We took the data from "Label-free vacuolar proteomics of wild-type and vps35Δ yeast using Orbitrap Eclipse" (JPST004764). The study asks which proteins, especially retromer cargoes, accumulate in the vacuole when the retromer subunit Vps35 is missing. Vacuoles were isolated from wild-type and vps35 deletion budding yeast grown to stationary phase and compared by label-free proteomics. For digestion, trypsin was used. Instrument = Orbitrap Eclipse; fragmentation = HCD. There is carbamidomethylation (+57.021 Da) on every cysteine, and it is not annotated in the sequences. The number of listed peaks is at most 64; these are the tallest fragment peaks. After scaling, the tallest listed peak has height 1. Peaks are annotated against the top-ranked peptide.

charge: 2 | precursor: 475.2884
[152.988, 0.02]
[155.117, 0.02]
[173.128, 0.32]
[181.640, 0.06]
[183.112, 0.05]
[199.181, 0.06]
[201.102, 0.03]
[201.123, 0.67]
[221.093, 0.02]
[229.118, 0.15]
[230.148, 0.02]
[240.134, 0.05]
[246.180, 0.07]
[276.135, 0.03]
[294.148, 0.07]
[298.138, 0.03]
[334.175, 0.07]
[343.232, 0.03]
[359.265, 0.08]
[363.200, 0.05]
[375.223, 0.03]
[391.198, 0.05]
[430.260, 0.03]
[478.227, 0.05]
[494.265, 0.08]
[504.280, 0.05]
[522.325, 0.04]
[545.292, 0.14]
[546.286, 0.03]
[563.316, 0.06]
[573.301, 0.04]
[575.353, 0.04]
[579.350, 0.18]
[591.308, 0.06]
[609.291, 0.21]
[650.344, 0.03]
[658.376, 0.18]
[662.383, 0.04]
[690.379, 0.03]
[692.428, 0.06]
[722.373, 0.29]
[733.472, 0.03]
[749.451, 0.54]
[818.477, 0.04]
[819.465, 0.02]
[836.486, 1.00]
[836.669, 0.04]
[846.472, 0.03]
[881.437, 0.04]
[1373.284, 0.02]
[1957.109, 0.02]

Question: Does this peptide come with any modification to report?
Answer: Negative.

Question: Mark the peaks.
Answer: 246.180 = y2, 359.265 = y3, 522.325 = y4, 579.350 = y5, 692.428 = y6, 749.451 = y7, 836.486 = y8, 201.123 = b2, 591.308 = b6, 818.477 = y8-H2O, 819.465 = y8-NH3, 183.112 = b2-H2O, 240.134 = b3-H2O, 573.301 = b6-H2O, 173.128 = a2, 230.148 = a3, 563.316 = a6, 221.093 = GY internal, 334.175 = LGY internal, 391.198 = GLGY internal

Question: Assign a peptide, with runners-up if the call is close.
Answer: ISGLGYLVK
P(correct): 0.99
Lower-ranked matches: none

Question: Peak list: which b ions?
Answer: b2 and b6.